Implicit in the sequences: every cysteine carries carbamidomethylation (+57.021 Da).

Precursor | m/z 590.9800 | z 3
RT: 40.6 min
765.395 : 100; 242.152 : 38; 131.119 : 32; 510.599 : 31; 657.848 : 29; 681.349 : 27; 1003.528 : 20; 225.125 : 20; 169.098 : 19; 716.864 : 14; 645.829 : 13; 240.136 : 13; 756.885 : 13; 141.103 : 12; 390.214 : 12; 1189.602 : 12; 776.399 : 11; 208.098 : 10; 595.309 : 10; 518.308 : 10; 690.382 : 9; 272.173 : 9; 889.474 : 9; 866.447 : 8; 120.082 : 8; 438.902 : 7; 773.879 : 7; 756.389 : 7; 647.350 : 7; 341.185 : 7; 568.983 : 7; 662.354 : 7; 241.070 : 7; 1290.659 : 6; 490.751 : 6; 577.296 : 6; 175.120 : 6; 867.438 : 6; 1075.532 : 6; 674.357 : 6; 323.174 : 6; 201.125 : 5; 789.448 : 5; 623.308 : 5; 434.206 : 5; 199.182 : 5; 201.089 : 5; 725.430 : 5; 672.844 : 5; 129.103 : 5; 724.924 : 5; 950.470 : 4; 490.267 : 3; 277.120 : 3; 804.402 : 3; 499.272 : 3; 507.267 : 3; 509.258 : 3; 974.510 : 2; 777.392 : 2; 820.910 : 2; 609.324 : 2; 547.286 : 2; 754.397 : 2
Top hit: LQPAATWN(deam)LEEKRLT (strong, 90%)
Modifications: deamidation on N8; Monoisotopic mass: 1769.9312 Da; Error: -7.3 ppm; Explained intensity: 47%; Protein: F-BAR domain only protein 1 (FCHO1, O14526); Position in protein: 803-817; Neutral mass: 1769.918 Da; Stretches of unproven order: L1-Q2, N8-T15
Labelled peaks: y13++ (765.395), b2 (242.152), y13+++ (510.599), y11++ (681.349), y8 (1003.528), b2-NH3 (225.125), y12++ (716.864), y10++ (645.829), y13-NH3++ (756.885), y9 (1189.602), y9++ (595.309), y13-H2O++ (756.389), y10 (1290.659), y11-NH3++ (672.844), y14-NH3++ (820.910)

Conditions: The biological source of the sample is Homo sapiens. Fragmentation by HCD.